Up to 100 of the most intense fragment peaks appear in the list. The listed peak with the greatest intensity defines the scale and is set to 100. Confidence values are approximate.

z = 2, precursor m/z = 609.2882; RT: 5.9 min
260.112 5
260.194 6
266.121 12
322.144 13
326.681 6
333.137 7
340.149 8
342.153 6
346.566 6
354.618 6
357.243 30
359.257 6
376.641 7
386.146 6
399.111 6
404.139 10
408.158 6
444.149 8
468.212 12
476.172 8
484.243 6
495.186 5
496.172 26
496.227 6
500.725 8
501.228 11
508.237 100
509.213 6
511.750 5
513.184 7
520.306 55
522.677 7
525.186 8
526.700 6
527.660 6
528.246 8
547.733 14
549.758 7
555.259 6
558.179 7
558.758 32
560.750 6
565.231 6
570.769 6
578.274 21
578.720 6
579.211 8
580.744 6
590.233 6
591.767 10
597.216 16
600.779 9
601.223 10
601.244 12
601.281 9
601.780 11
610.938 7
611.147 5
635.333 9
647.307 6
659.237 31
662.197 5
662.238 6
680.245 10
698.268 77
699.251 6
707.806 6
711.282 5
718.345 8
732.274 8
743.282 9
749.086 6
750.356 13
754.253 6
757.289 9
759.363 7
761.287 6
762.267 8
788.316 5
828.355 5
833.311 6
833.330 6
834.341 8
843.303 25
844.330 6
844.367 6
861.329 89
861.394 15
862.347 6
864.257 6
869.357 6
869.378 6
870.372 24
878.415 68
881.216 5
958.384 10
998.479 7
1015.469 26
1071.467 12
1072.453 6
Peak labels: {"y2": 260.194, "y3": 357.243, "y4": 520.306, "y5": 635.333, "y6": 750.356, "y7": 878.415, "y8": 1015.469, "y8^2": 508.237, "y9^2": 558.758, "b4": 468.212, "b6": 698.268, "b7": 861.329, "b8": 958.384, "b9": 1071.467, "y7-NH3": 861.394, "y9-H2O^2": 549.758, "b3-H2O": 322.144, "b5-H2O": 565.231, "b6-H2O": 680.245, "b7-H2O": 843.303, "a7": 833.330, "prec-NH3^2": 600.779, "internal HQ": 266.121, "internal HQDD": 496.172, "prec-NH3^2 isotope": 601.281, "prec-NH3^2 2nd isotope": 601.780}
Match: TTHQDDYPIK
Chance of being right: 99%
Error: -8.7 ppm
Intensity explained: 55%
Bond coverage: 9 of 9
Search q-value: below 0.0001
Observed mass: 1216.562 Da
Likely co-fragmented peptide: EGGGSLAEYHAK [z=2] - b6 501.228, y5 647.307, y6 718.345, b11 1072.453

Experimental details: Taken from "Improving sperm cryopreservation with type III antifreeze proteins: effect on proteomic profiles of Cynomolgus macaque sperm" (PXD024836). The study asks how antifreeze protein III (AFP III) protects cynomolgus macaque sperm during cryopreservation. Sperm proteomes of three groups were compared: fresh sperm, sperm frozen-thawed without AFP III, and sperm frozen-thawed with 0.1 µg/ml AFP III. Conditions of this sample: organism: Macaca fascicularis; material: sperm. The digestion used trypsin. Note that the instrument was timsTOF Pro.